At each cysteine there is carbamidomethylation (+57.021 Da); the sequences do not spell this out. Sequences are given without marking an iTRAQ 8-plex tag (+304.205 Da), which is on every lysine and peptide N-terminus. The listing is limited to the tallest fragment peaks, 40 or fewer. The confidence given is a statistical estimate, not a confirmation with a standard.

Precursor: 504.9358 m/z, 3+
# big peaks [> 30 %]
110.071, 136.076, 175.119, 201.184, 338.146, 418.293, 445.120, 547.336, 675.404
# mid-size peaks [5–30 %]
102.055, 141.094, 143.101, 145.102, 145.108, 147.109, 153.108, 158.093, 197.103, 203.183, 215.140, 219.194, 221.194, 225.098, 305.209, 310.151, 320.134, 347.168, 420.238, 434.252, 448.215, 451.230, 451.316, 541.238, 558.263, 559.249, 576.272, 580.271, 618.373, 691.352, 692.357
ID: IEAGYVQTGDR
Match probability: 0.99
Modified residues: only the fixed ones
Chemical formula: C58[13C]7H105N18[15N]O22
Error: -2.0 ppm
Explained intensity: 41%
Cleavages seen: 8 of 10
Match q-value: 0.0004
Measured neutral mass: 1511.786 Da
Stretches of unproven order: Y5-V6, G9-D10
Matched peaks:
imm. Y	136.076
y(1)	175.119
b(1)	418.293
b(2)	547.336
b(4)	675.404
y(1)-17	158.093
y(4)	448.215
y(5)	576.272
cleaved tag	305.209
b(3)	618.373
imm. E	102.055
y(5)-17	559.249
y(3)	347.168
y(5)-18	558.263

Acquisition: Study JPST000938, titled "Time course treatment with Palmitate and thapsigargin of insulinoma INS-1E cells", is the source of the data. The sample analysed here came from Rattus rattus. Sample details: material: INS-1E insulinoma cells; strain: INS-1E. Cleavage enzyme: trypsin. These are HCD spectra acquired on LTQ Orbitrap Velos.